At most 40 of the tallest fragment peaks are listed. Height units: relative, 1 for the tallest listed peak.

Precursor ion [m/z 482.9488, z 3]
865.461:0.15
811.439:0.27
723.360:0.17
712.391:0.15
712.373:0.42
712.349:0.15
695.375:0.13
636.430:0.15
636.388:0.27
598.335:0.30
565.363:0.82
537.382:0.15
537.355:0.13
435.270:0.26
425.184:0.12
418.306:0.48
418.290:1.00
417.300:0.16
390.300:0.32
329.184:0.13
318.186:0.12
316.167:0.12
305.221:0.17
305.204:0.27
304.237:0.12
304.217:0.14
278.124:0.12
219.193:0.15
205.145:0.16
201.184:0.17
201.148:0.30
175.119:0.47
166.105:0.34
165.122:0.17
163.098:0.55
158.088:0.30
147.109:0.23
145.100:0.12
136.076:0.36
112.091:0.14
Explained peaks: 136.076 (immonium Y), 175.119 (y1), 390.300 (a1), 418.290 (b1), 425.184 (NYF internal), 435.270 (y3), 565.363 (b2), 598.335 (y4), 712.373 (y5), 811.439 (y6), 865.461 (y7-NH3)
Matches:
#1 (itraq8)-IFAVNYFLR: 99%
Elemental formula: C64[13C]7H107N16[15N]O15 | Monoisotopic mass: 1445.8338 Da | Mass error: -6.4 ppm | Matched intensity: 44% | Protein match: Phosphoenolpyruvate carboxykinase [GTP] (pckG, A0A097QTT6) | Organism: Thermococcus eurythermalis | Order not fixed by the main ion series: F7-L8

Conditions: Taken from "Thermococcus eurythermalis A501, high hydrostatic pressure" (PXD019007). The sample is from Thermococcus eurythermalis. Conditions of this sample: strain: A501; material: cells; medium: Thermococcales rich medium; genome: CP008887-CP008888. The peptides come from proteins digested with trypsin. The mass spectrometer was TripleTOF 5600.